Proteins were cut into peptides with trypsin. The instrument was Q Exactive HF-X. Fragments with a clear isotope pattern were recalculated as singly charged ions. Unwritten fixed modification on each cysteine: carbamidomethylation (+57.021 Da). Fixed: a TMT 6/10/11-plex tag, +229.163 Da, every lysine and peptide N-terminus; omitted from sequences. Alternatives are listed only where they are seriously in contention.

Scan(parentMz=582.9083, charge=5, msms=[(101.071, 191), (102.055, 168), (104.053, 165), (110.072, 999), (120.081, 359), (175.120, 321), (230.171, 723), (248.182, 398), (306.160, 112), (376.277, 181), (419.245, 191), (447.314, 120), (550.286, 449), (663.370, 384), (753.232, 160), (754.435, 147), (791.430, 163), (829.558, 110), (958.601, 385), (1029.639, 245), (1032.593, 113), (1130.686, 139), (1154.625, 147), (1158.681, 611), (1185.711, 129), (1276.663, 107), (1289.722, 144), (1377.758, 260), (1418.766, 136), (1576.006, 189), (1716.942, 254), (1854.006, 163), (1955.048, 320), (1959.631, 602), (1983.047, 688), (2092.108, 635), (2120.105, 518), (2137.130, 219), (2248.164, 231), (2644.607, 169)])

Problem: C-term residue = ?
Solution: Arginine (R)

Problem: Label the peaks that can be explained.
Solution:
imm. Q	101.071
imm. E	102.055
imm. M	104.053
imm. H	110.072
y1	175.120
whole tag	230.171
y2	306.160
y3	419.245
y4	550.286
y5	663.370
y6	791.430
b3	829.558
b4	958.601
b5	1029.639
a6	1130.686
b6	1158.681
y19²⁺	1276.663
b7	1289.722
b8	1418.766
b11	1716.942
b12	1854.006
a13	1955.048
b13	1983.047
a14	2092.108
b14	2120.105
b15	2248.164

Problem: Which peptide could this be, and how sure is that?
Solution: EKLEAEMEAARHEHQLMLMR (99%)

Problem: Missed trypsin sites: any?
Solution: 2, C-terminal to K2 and R11.